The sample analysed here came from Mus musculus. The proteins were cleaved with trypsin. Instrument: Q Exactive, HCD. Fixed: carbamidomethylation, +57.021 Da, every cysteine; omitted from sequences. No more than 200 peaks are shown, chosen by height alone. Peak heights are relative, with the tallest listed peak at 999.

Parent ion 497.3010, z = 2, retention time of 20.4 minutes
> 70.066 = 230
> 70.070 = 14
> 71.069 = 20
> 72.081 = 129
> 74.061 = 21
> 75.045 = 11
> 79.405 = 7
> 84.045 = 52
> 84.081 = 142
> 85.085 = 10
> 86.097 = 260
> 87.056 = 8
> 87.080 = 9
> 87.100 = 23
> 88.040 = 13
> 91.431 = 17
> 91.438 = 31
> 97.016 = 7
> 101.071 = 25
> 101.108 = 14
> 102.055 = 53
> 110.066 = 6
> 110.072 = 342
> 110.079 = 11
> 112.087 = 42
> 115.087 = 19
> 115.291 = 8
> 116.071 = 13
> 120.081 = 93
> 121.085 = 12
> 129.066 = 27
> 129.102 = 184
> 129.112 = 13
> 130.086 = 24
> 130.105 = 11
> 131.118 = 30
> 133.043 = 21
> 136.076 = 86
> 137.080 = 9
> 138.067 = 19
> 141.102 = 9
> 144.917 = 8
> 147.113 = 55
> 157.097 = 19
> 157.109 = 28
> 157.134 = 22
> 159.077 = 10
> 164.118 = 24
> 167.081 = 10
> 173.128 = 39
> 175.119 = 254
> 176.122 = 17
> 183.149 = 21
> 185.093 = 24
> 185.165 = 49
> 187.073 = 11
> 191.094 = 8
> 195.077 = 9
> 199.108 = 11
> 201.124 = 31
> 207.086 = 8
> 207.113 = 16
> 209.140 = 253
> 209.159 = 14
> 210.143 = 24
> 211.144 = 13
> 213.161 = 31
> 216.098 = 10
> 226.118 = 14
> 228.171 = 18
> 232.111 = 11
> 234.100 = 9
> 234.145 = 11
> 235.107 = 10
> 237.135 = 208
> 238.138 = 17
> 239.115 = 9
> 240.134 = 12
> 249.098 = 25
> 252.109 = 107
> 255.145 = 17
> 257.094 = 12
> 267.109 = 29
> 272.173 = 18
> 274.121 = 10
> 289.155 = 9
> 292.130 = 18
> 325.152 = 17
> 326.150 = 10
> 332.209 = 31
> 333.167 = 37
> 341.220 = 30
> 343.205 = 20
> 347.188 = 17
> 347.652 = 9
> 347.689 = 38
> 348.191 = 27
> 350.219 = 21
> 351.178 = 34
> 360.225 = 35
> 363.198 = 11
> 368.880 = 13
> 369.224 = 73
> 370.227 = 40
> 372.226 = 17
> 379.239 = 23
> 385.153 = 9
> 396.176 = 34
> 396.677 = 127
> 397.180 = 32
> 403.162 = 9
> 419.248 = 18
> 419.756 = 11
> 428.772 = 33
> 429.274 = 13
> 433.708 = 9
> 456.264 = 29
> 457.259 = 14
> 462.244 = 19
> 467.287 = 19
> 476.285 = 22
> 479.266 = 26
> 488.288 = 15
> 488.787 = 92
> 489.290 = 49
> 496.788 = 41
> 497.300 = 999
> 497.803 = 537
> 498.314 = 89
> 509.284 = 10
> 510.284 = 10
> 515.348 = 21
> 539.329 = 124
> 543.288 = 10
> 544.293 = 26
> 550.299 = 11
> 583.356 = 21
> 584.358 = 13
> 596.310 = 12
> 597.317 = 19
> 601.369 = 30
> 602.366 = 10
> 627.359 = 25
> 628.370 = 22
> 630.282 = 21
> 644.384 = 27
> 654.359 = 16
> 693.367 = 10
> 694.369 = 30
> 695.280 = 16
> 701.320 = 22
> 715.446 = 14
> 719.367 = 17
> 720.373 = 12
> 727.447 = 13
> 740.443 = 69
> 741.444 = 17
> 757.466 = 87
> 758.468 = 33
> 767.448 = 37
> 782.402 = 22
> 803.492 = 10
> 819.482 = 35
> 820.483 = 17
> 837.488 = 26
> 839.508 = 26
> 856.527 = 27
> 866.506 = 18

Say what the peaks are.
72.08 V immonium, 84.05 E-H2O immonium, 86.10 L/I immonium, 87.10 L/I immonium M+1, 102.06 E immonium, 110.07 H immonium, 112.09 R-NH3 immonium, 129.11 R immonium, 157.11 y1-H2O, 175.12 y1, 176.12 y1 M+1, 185.17 VI-CO internal, 209.14 a2, 210.14 a2 M+1, 213.16 VI internal, 237.14 b2, 238.14 b2 M+1, 240.13 b4++, 332.21 b3-H2O, 350.22 b3, 379.24 y6++, 428.77 y7++, 429.27 y7++ M+1, 479.27 b4, 488.79 prec-NH3++, 489.29 prec-NH3++ M+1, 497.30 prec++, 497.80 prec++ M+1, 515.35 y4, 550.30 b5, 627.36 y5-NH3, 644.38 y5, 740.44 y6-NH3, 741.44 y6-NH3 M+1, 757.47 y6, 758.47 y6 M+1, 819.48 b7, 820.48 b7 M+1, 839.51 y7-NH3, 856.53 y7

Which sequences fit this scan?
{"HVIEALRR": 0.95}

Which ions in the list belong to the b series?
b2, b3, b4, b5 and b7.

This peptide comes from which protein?
Large ribosomal subunit protein uL16-like (Rpl10l, P86048), residues 147 to 154 (other genes whose proteins hold it: 2).

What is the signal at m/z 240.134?
m/z 240.134 is assigned as b4++, that is, the first 4 residues (HVIE), charge 2+.

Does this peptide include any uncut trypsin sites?
The number of missed sites is 1: after R7.